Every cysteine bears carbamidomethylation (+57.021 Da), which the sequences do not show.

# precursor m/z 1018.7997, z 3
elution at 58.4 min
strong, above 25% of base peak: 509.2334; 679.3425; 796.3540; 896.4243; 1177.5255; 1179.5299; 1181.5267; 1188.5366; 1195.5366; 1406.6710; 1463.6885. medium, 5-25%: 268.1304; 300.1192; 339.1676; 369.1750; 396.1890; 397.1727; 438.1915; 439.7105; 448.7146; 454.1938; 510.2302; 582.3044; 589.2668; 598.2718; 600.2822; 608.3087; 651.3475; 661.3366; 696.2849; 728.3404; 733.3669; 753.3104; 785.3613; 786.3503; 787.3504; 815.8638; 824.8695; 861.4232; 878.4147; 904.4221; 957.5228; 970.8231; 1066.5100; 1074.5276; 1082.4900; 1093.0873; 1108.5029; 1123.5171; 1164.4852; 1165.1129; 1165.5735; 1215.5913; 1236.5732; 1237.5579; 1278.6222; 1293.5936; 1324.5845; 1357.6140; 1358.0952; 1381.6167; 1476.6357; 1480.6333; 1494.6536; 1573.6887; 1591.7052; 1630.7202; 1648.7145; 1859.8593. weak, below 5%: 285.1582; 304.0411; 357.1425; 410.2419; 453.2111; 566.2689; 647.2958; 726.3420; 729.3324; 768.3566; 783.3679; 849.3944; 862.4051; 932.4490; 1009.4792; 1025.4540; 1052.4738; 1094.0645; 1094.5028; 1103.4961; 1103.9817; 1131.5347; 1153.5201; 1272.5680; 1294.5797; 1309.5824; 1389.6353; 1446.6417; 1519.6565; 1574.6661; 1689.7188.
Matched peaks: 1195.54 (y_13+), 598.27 (y_13++), 1324.58 (y_14+ +E), 1381.62 (y_15+ +G), 1494.65 (y_16+ +P(ox)), 1591.71 (y_17+ +P), 796.35 (y_17++), 1648.71 (y_18+ +G), 824.87 (y_18++), 1103.50 (y_23++), 1188.54 (y_25++ +P(ox)G), 1357.61 (y_29++), 608.31 (b_7+), 679.34 (b_8+ +A), 849.39 (b_10+ +P(ox)G), 1074.53 (b_12+ +PQ), 1131.53 (b_13+ +G), 1278.62 (b_14+ +F), 1406.67 (b_15+ +Q), 1463.69 (b_16+ +G), 1859.86 (b_20+), 1177.53 (y_13-H2O+), 589.27 (y_13-H2O++), 1476.64 (y_16-H2O+), 1573.69 (y_17-H2O+), 1574.67 (y_17-NH3+), 787.35 (y_17-H2O++), 1630.72 (y_18-H2O+), 815.86 (y_18-H2O++), 1094.50 (y_23-H2O++), 1123.52 (y_24-NH3++), 1179.53 (y_25-H2O++), 661.34 (b_8-H2O+), 1389.64 (b_15-NH3+), 1446.64 (b_16-NH3+), 651.35 (a_8+), 268.13 (internal P(ox)GP), 300.12 (internal P(ox)GE), 339.17 (internal PP(ox)GA), 396.19 (internal P(ox)GPQ), 397.17 (internal PP(ox)GE), 454.19 (internal P(ox)GEPG), 509.23 (internal P(ox)GPP(ox)GA)
Matches: {"GLP(ox)GPP(ox)GAP(ox)GPQGFQGPP(ox)GEPGEPGGSGPMGPR": "35%", "another sequence or form": "65%"}

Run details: The sample comes from Mus musculus. Recorded for this sample: strain: C57BL/6J; genotype: wild type; material: peritoneum; site: original labeled patch; treatment: surface matrix labeling with NHS-biotin and distant injury; time: 24 hours post injury; extract: streptavidin pulldown of biotin-labeled matrix. The proteins had been digested by trypsin. Precursors were fragmented using HCD; instrument: Q Exactive HF.